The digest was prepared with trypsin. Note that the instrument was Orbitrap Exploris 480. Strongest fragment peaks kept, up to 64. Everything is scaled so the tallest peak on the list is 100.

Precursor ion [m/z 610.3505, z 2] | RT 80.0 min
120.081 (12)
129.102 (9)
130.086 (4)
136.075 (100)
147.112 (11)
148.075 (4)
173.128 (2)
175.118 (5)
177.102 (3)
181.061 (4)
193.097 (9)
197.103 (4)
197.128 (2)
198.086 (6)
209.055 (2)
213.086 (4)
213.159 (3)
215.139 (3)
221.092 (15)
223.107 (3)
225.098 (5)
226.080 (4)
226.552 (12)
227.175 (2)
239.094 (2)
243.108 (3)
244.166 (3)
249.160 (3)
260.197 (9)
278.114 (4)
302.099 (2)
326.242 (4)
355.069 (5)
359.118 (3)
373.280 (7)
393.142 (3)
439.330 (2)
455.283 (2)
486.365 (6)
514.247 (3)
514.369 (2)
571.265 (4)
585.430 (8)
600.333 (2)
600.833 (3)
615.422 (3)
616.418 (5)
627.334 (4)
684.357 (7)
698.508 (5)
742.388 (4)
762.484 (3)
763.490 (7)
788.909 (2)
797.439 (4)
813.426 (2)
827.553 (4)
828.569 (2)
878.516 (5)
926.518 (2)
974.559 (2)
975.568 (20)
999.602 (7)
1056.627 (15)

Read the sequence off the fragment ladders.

The precursor is at m/z 610.3505, its charge is 2+, and its neutral mass is 1218.686 Da.

y series, C-terminal residue first, counted from water plus a proton (19.018):
y1 147.112: +128.094 = K
y2 260.197: +113.085 = L/I
y3 373.280: +113.083 = L/I
y4 486.365: +113.085 = L/I
y5 585.430: +99.065 = V
y6 698.508: +113.078 = L/I
y7 827.553: +129.045 = E
y9 999.602: +172.049 = a gap that could be D + G
y10 1056.627: +57.025 = G
Step from the last y ion to MH+: 163.07 = Y

The b series is read from the N-terminus and starts from a proton (1.007):
b2 221.092: +220.085 = a gap that could be G + Y
b3 278.114: +57.022 = G
b4 393.142: +115.028 = D

We match the spectrum to YGGDEIVLIIK, calculated mass 1218.686 Da. The mass differences alone cannot distinguish L from I.

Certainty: 0.99
Peak annotations: 147.112 = y1 +K | 260.197 = y2 +I | 373.280 = y3 +I | 486.365 = y4 +L | 585.430 = y5 +V | 698.508 = y6 +I | 827.553 = y7 +E | 999.602 = y9 +GD | 1056.627 = y10 +G | 221.092 = b2 +YG | 278.114 = b3 +G | 393.142 = b4 +D | 129.102 = y1-H2O | 130.086 = y1-NH3 | 193.097 = a2 | 213.159 = IV internal | 227.175 = LI internal | 302.099 = GDE internal | 326.242 = IVL internal | 359.118 = GGDE internal | 439.330 = IVLI internal | 455.283 = EIVL internal | 136.075 = Imm-Y
Apparently also in the isolation window: QNPDFTLLIR (2+, m/z 608.84): 175.118 = y1 | 243.108 = b2 | 514.369 = y4 | 615.422 = y5 | 762.484 = y6 | 974.559 = y8